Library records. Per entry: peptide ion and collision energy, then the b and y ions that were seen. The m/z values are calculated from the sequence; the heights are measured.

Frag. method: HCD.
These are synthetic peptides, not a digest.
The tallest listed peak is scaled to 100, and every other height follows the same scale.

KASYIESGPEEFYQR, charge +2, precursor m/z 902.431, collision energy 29
1241.543 / 100% y10, 1112.501 / 86% y9, 1025.469 / 58% y8, 1354.627 / 47% y11, 968.447 / 34% y7, 1604.723 / 34% y13, 563.319 / 24% b5, 1675.760 / 23% y14
613.309 / 19% y4, 692.361 / 18% b6, 1517.691 / 16% y12, 742.352 / 15% y5, 175.119 / 14% y1, 200.139 / 13% b2, 450.235 / 13% b4, 287.171 / 12% b3
779.393 / 9% b7, 466.241 / 7% y3, 836.415 / 7% b8, 303.178 / 5% y2, 1062.510 / 5% b10, 1191.553 / 5% b11, 871.394 / 3% y6, 1501.685 / 3% b13
1338.621 / 2% b12, 1629.743 / 2% b14

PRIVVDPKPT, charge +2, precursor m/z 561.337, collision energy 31
680.409 / 100% b6, 217.118 / 69% y2, 905.557 / 24% b8, 442.266 / 18% y4, 501.808 / 4% b9²⁺, 565.382 / 4% b5, 120.066 / 3% y1, 340.708 / 3% b6²⁺
777.462 / 3% b7, 254.161 / 2% b2, 345.213 / 1% y3, 466.314 / 1% b4

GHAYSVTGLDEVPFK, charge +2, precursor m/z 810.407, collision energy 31
391.234 / 100% y3, 195.088 / 92% b2, 266.125 / 75% b3, 1005.525 / 17% y9, 1191.626 / 17% y11, 1425.726 / 17% y13, 615.289 / 15% b6, 1354.689 / 15% y12
294.181 / 14% y2, 490.302 / 14% y4, 429.188 / 13% b4, 516.220 / 13% b5, 147.113 / 12% y1, 1130.511 / 11% b11, 1229.580 / 11% b12, 619.345 / 9% y5
904.477 / 9% y8, 1104.594 / 8% y10, 716.336 / 6% b7, 387.182 / 5% b8²⁺, 734.372 / 5% y6, 773.358 / 5% b8, 886.442 / 5% b9, 1001.469 / 5% b10
781.896 / 3% y14²⁺, 847.456 / 2% y7

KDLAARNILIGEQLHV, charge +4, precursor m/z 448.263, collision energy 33
441.761 / 100% b8²⁺, 498.303 / 52% b9²⁺, 255.145 / 51% y2, 385.219 / 37% b7²⁺, 682.352 / 31% y6, 368.229 / 13% y3, 496.288 / 10% y4, 795.436 / 7% y7
882.516 / 7% b8, 244.129 / 5% b2, 357.213 / 5% b3, 769.432 / 5% b7, 625.330 / 4% y5, 118.086 / 3% y1, 398.222 / 2% y7²⁺, 554.846 / 2% b10²⁺
995.600 / 2% b9, 328.198 / 1% b6²⁺, 655.389 / 1% b6

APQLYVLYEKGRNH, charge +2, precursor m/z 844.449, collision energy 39
1016.527 / 100% y8, 297.156 / 91% b3, 1115.596 / 88% y9, 903.443 / 84% y7, 1278.659 / 84% y10, 410.240 / 72% b4, 611.337 / 72% y5, 169.097 / 47% b2
1391.743 / 40% y11, 156.077 / 37% y1, 740.380 / 37% y6, 483.242 / 35% y4, 573.303 / 23% b5, 603.332 / 21% b10²⁺, 270.120 / 16% y2, 1519.802 / 16% y12
426.221 / 9% y3, 672.372 / 7% b6, 452.225 / 5% y7²⁺, 558.301 / 5% y9²⁺, 508.767 / 2% y8²⁺, 639.833 / 2% y10²⁺, 696.375 / 2% y11²⁺, 785.456 / 2% b7

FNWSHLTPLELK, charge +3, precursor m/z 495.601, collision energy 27
612.343 / 100% y10²⁺, 669.364 / 93% y11²⁺, 599.376 / 62% y5, 262.119 / 36% b2, 519.303 / 28% y9²⁺, 475.787 / 27% y8²⁺, 700.424 / 26% y6, 260.197 / 25% y2
300.192 / 18% y5²⁺, 813.508 / 15% y7, 147.113 / 9% y1, 443.714 / 6% b7²⁺, 950.567 / 6% y8, 502.324 / 5% y4, 672.289 / 5% b5, 1037.599 / 5% y9
336.648 / 4% b5²⁺, 389.239 / 4% y3, 886.421 / 4% b7, 393.190 / 3% b6²⁺, 785.373 / 3% b6, 350.716 / 2% y6²⁺, 492.240 / 2% b8²⁺, 613.304 / 2% b10²⁺
448.198 / 1% b3, 548.782 / 1% b9²⁺, 1096.557 / 1% b9, 1225.600 / 1% b10

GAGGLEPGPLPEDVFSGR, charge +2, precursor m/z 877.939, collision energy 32
1270.643 / 100% y12, 906.432 / 56% y8, 635.825 / 31% y12²⁺, 565.309 / 14% y5, 1173.590 / 13% y11, 1116.568 / 12% y10, 243.109 / 6% b4, 356.193 / 6% b5
680.336 / 6% y6, 466.241 / 5% y4, 1399.685 / 5% y13, 485.235 / 4% b6, 319.172 / 3% y3, 558.788 / 3% y10²⁺, 1019.516 / 3% y9, 186.087 / 2% b3
232.140 / 2% y2, 587.299 / 2% y11²⁺, 639.310 / 2% b8, 809.379 / 2% y7, 849.446 / 2% b10, 175.119 / 1% y1, 582.288 / 1% b7

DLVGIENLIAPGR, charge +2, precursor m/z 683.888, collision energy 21
329.193 / 100% y3, 400.230 / 91% y4, 1039.589 / 74% y10, 869.484 / 58% y8, 569.833 / 41% y11²⁺, 967.546 / 38% b9, 1038.583 / 36% b10, 513.314 / 35% y5
229.118 / 31% b2, 854.462 / 30% b8, 328.187 / 23% b3, 498.292 / 20% b5, 740.441 / 20% y7, 385.208 / 19% b4, 982.568 / 9% y9, 626.398 / 8% y6
627.335 / 7% b6, 1138.658 / 6% y11, 520.298 / 3% y10²⁺, 741.378 / 3% b7, 175.119 / 2% y1, 232.140 / 2% y2

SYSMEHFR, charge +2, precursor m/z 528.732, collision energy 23
806.361 / 100% y6, 403.684 / 66% y6²⁺, 251.103 / 30% b2, 588.289 / 21% y4, 719.329 / 20% y5, 485.216 / 17% y7²⁺, 338.135 / 14% b3, 459.246 / 14% y3
322.187 / 9% y2, 175.119 / 6% y1, 735.277 / 5% b6, 360.168 / 4% y5²⁺, 882.345 / 3% b7, 598.218 / 2% b5

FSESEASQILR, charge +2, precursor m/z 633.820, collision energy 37
903.489 / 100% y8, 687.415 / 91% y6, 616.378 / 56% y5, 1032.532 / 46% y9, 816.457 / 42% y7, 175.119 / 38% y1, 1119.564 / 38% y10, 235.108 / 24% b2
288.203 / 18% y2, 529.346 / 17% y4, 401.287 / 15% y3, 364.150 / 3% b3, 451.182 / 2% b4